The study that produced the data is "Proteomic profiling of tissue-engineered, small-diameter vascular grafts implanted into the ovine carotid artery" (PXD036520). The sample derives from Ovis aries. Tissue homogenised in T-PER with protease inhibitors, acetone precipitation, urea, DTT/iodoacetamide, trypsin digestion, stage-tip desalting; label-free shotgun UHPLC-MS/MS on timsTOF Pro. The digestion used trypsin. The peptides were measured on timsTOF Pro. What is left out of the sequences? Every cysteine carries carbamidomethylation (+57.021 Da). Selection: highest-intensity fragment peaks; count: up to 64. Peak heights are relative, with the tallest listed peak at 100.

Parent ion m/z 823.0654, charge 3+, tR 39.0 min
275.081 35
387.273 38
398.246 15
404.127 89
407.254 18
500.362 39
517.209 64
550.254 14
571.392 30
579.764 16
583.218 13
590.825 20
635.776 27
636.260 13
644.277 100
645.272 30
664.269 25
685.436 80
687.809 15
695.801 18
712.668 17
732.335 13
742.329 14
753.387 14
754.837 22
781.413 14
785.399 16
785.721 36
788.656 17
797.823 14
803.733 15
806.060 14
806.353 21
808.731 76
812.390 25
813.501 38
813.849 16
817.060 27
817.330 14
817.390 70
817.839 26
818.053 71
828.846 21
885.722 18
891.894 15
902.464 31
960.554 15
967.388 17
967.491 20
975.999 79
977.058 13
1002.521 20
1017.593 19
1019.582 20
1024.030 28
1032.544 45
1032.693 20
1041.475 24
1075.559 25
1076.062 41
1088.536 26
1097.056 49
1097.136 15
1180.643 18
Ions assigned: 275.08: b2, 387.27: y3, 404.13: b3, 407.25: y7^2, 500.36: y4, 517.21: b4, 571.39: y5, 579.76: b9^2, 590.83: y10^2, 644.28: b10^2, 664.27: b5, 685.44: y6, 813.50: y7, 817.06: precursor-18^3, 817.39: precursor-17^3, 891.89: b14^2, 902.46: y15^2, 960.55: y8, 967.49: y16-17^2, 976.00: y16^2, 1017.59: y9, 1024.03: y17-17^2, 1032.54: y17^2, 1088.54: y18-17^2, 1097.06: y18^2, 1180.64: y10
First choice: NCELFEK[Carbamyl]HGEYGFQNALIVR
Probability correct: 0.70
Could also be: other - 0.30